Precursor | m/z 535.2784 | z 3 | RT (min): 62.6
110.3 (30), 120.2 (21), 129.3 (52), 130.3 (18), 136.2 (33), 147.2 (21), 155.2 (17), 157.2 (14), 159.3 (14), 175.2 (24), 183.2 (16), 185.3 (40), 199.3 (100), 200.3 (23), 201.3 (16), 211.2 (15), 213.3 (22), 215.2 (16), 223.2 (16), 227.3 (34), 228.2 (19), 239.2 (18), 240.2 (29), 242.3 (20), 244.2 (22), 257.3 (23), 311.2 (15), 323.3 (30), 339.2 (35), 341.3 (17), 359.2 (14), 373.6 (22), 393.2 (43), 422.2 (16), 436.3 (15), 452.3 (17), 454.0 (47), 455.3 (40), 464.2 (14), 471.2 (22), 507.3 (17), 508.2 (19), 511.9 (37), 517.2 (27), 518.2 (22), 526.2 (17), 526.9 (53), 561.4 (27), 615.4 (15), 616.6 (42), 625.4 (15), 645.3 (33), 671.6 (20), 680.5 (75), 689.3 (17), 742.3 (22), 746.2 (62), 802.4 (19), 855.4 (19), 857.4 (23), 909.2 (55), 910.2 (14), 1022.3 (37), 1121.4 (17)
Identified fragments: 110.3 is H immonium, 136.2 is Y immonium, 157.2 is y1-H2O, 175.2 is y1, 199.3 is a2, 227.3 is b2, 323.3 is y4 2+, 339.2 is b6-H2O 2+, 373.6 is y5 2+, 393.2 is y2, 455.3 is y6 2+, 471.2 is b8-H2O 2+, 508.2 is y3, 511.9 is y7 2+, 561.4 is y8 2+, 625.4 is y9 2+, 645.3 is y4, 689.3 is y10 2+, 746.2 is y5 or y11 2+, 909.2 is y6, 910.2 is y6 iso1, 1022.3 is y7, 1121.4 is y8
Candidate: LLQQVLYTHDW[Dioxidation]R (highly likely)
Molecular formula: C73H110N20O21; Theoretical neutral mass: 1602.8154 Da; Matched intensity: 44%; Bond coverage: 10 of 11; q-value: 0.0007; Neutral mass: 1602.813 Da

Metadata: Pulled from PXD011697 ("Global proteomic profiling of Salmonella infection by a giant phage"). The sample analysed here came from Salmonella phage SPN3US. Sample conditions: material: cells; medium: M9CA medium with glucose. Digestion protease: trypsin. The mass spectrometer was Orbitrap Fusion Lumos. Low-resolution MS/MS; allow 0.5 m/z on fragment masses.